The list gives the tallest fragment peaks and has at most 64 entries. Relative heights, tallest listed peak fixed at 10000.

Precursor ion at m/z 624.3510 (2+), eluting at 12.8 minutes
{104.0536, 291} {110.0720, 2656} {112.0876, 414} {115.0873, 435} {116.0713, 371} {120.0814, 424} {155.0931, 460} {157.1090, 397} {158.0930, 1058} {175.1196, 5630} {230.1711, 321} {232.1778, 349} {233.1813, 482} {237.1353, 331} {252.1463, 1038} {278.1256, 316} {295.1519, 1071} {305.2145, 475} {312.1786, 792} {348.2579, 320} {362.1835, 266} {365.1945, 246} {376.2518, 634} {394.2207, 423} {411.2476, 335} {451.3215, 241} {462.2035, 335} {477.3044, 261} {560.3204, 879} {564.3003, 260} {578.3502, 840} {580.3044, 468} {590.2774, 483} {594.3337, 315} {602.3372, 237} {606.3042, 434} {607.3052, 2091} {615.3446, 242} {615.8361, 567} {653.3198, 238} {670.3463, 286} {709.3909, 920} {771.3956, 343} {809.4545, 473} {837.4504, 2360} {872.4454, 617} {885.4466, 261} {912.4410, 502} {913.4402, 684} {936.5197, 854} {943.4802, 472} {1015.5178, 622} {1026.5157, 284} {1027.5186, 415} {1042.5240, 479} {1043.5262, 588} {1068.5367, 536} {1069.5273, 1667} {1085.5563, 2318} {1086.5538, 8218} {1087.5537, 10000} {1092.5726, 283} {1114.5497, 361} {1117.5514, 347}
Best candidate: [+304.2071]-ATTMQVHR - 0.99
Modifications: a TMTpro tag on the N-terminus | Matched intensity: 38% | Bond coverage: 7 of 7 | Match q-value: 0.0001 | Source protein: Epiplakin (Eppk1, Q8R0W0) | Order not fixed by the main ion series: none
Annotation:
m/z 104.0536: immonium M
m/z 110.0720: immonium H
m/z 112.0876: immonium R-NH3
m/z 157.1090: y1-H2O
m/z 158.0930: y1-NH3
m/z 175.1196: y1
m/z 295.1519: y2-NH3
m/z 305.2145: tag ion
m/z 312.1786: y2
m/z 348.2579: a1
m/z 365.1945: int(QVH)
m/z 376.2518: b1
m/z 394.2207: y3-NH3
m/z 411.2476: y3
m/z 462.2035: int(TTMQ)
m/z 477.3044: b2
m/z 578.3502: b3
m/z 615.3446: precursor-H2O++
m/z 615.8361: precursor-NH3++
m/z 653.3198: y5-NH3
m/z 670.3463: y5
m/z 709.3909: b4
m/z 771.3956: y6
m/z 809.4545: a5
m/z 837.4504: b5
m/z 872.4454: y7
m/z 936.5197: b6

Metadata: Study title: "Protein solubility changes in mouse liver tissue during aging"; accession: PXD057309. The sample was prepared from Mus musculus. Conditions of this sample: run type: fraction series; material: liver; fraction: 31. The digesting enzyme was trypsin. Instrument and fragmentation method: Orbitrap Exploris 480, HCD.